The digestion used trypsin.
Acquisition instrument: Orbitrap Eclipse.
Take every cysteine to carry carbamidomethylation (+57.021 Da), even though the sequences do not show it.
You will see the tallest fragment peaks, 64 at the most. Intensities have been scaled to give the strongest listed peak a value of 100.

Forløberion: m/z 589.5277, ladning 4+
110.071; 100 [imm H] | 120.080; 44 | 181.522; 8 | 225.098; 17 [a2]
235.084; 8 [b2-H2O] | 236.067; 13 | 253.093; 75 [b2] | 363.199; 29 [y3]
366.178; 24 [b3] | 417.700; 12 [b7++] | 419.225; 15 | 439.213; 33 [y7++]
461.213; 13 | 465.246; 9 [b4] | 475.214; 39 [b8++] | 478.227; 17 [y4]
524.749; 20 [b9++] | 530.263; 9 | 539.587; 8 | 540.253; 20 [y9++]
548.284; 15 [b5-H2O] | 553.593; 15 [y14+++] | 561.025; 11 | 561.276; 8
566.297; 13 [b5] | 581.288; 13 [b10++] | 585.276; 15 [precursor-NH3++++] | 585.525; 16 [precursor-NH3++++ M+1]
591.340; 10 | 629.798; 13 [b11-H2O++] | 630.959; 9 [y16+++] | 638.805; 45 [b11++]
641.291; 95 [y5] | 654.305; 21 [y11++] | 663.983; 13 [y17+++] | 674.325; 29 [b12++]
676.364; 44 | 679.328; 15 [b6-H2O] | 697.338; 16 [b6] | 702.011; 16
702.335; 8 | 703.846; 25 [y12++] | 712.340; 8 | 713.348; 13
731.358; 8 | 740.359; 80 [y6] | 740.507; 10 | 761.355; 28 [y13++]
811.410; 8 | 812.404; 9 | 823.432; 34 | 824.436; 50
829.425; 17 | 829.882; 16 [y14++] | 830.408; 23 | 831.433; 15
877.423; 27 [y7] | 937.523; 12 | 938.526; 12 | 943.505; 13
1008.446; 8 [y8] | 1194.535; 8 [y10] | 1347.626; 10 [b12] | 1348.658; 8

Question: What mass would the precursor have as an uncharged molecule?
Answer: Applying (m/z − 1.00728) × 4 yields 2354.082 Da.

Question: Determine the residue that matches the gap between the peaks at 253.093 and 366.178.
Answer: The interval measures 113.085 and matches leucine or isoleucine (L/I), residue mass 113.084.

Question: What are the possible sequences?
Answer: DHLVTMHDVLDAMHVYDSTR (very strong, 99%)